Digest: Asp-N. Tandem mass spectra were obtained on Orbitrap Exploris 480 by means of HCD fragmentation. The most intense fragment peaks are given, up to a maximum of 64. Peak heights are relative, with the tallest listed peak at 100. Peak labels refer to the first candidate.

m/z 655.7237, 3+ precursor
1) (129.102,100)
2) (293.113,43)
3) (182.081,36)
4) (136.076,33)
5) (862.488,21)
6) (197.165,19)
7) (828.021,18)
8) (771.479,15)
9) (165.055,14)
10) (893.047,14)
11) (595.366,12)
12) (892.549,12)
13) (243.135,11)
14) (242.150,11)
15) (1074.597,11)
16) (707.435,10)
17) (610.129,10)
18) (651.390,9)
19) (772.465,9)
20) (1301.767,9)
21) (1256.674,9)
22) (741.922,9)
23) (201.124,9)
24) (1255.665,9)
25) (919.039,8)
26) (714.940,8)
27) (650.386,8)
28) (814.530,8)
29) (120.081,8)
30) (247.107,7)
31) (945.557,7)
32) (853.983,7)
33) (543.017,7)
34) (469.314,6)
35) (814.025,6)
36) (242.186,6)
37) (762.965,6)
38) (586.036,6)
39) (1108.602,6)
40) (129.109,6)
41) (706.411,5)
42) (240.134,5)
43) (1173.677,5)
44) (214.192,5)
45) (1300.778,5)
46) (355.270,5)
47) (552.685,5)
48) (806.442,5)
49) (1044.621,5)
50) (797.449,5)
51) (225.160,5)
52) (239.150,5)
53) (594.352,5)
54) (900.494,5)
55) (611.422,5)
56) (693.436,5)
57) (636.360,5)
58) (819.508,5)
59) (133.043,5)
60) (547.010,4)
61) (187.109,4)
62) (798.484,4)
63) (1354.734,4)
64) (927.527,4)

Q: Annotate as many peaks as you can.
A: 293.113 y2-H2O, 182.081 y1, 136.076 Y immonium, 862.488 y14^2+, 828.021 b14^2+, 771.479 b13^2+, 893.047 b15^2+ iso1, 892.549 b15^2+, 243.135 internal EL, 242.150 internal IQ, 1256.674 y10 iso1, 741.922 y12^2+, 1255.665 y10, 919.039 y15^2+, 714.940 b12^2+, 120.081 F immonium, 853.983 y14-NH3^2+, 469.314 internal IQKV, 242.186 b2, 762.965 b13-NH3^2+, 1108.602 y9, 214.192 a2, 355.270 b3, 225.160 b2-NH3, 611.422 b5, 819.508 b14-NH3^2+, 1354.734 y11

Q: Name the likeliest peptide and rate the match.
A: KIIQKVFASRKELLEY
Confidence: secure

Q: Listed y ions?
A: y1, y9, y10, y11, y12, y14 and y15.

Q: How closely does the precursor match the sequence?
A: Compared with the calculated m/z (655.7226), the error amounts to +1.7 ppm.

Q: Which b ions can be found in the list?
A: b2, b3, b5, b12, b13, b14 and b15.